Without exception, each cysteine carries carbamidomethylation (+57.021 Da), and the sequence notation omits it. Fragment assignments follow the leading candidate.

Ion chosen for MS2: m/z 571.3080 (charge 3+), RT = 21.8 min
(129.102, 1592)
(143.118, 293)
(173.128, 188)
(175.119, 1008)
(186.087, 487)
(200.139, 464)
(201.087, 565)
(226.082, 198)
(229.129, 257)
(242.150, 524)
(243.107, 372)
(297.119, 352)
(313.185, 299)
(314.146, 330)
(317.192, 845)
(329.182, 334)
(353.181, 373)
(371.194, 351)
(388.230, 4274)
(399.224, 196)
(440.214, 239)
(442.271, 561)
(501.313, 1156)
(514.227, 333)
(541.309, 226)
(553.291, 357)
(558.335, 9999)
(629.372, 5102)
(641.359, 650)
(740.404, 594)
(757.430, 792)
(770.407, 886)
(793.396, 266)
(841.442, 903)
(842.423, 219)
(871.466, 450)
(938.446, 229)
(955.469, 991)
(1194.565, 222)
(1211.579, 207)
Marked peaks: y6 at 558.335 | y7 at 629.372 | y4 at 388.230 | y5 at 501.313 | y1 at 175.119 | b9 at 955.469 | b8 at 841.442 | b7 at 770.407 | y3 at 317.192 | y8 at 757.430 | b6 at 641.359 | y8-NH3 at 740.404 | internal AE at 201.087 | b4 at 442.271 | internal LQ at 242.150 | internal AN at 186.087 | b2 at 200.139 | y9 at 871.466 | internal ELQ-H2O at 353.181 | internal NQ at 243.107 | b5-NH3 at 553.291 | internal ELQ at 371.194 | b3 at 329.182 | internal ANQ at 314.146 | internal LQA at 313.185 | y2-NH3 at 229.129 | b9-NH3 at 938.446 | y6-NH3 at 541.309 | b12-NH3 at 1194.565
Candidates, best first:
* AKELQAEANQAGIAAAR	95%
Mods: none; Formula: C71H122N24O25; Calculated monoisotopic mass: 1710.9013 Da; Intensity explained: 89%; Bond coverage: 13 of 16; Protein: Uncharacterized protein (SMACR_04508, A0A8S8ZUT6); Location: 987-1003; Protein's organism: Sordaria macrospora; Residues the ladder does not order: A1-K2, Q5-A6

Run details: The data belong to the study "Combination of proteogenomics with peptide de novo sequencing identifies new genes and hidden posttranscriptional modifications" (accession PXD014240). Organism of origin: Sordaria macrospora. Sample conditions: strain: R19027 (wild type); genotype: wild type; genome: PRJNA391581; material: mycelium; time: 7 days; medium: BMM liquid medium; method: trypsin digestion, pH 8. The protease used was trypsin.